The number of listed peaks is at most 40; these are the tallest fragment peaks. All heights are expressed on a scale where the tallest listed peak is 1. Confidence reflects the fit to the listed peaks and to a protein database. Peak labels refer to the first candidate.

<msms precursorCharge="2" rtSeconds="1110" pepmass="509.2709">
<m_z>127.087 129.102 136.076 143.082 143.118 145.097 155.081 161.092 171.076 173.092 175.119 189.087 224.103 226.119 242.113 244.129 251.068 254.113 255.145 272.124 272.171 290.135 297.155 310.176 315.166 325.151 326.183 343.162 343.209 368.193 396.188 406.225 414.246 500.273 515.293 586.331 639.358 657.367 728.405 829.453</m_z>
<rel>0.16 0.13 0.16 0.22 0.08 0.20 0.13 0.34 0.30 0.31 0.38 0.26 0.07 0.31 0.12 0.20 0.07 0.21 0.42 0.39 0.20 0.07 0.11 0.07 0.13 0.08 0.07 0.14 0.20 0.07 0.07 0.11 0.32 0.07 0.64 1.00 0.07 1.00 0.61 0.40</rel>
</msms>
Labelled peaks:
| m/z | ion |
|---|---|
| 143.082 | int(AA) |
| 145.097 | int(TA-CO) |
| 155.081 | int(TA-H2O) |
| 161.092 | a2 |
| 171.076 | b2-H2O |
| 173.092 | int(TA) |
| 175.119 | y1 |
| 189.087 | b2 |
| 226.119 | int(TAA-H2O) |
| 244.129 | int(TAA) |
| 255.145 | y2-NH3 |
| 272.124 | b3-H2O |
| 272.171 | y2 |
| 290.135 | b3 |
| 315.166 | int(TAAA) |
| 326.183 | y3-NH3 |
| 343.162 | b4-H2O |
| 343.209 | y3 |
| 406.225 | y9-H2O^2 |
| 414.246 | y4 |
| 515.293 | y5 |
| 586.331 | y6 |
| 639.358 | y7-H2O |
| 657.367 | y7 |
| 728.405 | y8 |
| 829.453 | y9 |
What it could be:
1) TSTAAATAAPR (prob. 99%)
Modifications: none
Chemical formula: C41H72N14O16
Calculated mass: 1016.5251 Da
Cleavages seen: 9 of 10

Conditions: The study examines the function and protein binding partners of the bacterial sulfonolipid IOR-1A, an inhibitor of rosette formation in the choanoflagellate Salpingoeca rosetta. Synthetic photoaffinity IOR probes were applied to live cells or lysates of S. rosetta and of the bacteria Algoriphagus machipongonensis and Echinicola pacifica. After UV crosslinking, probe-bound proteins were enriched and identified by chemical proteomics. Peptides were generated by digestion with trypsin.